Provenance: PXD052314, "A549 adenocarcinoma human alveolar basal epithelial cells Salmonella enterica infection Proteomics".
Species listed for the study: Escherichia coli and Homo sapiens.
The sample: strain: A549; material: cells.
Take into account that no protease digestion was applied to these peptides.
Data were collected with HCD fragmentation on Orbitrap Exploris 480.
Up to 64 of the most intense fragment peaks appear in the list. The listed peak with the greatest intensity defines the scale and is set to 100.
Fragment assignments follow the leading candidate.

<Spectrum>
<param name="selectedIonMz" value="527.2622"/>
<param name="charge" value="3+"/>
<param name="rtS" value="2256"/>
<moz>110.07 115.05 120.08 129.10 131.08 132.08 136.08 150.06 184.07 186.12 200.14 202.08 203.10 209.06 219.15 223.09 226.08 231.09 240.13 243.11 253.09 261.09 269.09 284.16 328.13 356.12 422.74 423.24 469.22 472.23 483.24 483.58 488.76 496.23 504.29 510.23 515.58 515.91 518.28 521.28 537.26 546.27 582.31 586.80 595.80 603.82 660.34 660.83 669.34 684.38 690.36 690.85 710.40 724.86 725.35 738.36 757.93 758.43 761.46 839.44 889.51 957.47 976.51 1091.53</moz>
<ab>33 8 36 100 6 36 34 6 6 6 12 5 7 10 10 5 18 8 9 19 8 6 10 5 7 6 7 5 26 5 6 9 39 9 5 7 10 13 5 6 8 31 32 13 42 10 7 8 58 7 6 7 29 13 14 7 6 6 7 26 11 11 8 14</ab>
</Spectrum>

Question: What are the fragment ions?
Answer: 110.07 (imm(H)), 120.08 (imm(F)), 136.08 (imm(Y)), 150.06 (y1), 226.08 (b2-17), 243.11 (b2), 253.09 (internal DH), 469.22 (y3), 488.76 (y7^2+), 510.23 (internal DHEK), 537.26 (y8-18^2+), 546.27 (y8^2+), 582.31 (y4), 586.80 (y9-18^2+), 595.80 (y9^2+), 660.34 (y10-18^2+), 669.34 (y10^2+), 710.40 (y5), 724.86 (y11-17^2+), 839.44 (y6), 976.51 (y7), 1091.53 (y8)

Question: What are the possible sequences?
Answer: NQFVDHEKIYRM
Reliability: 99%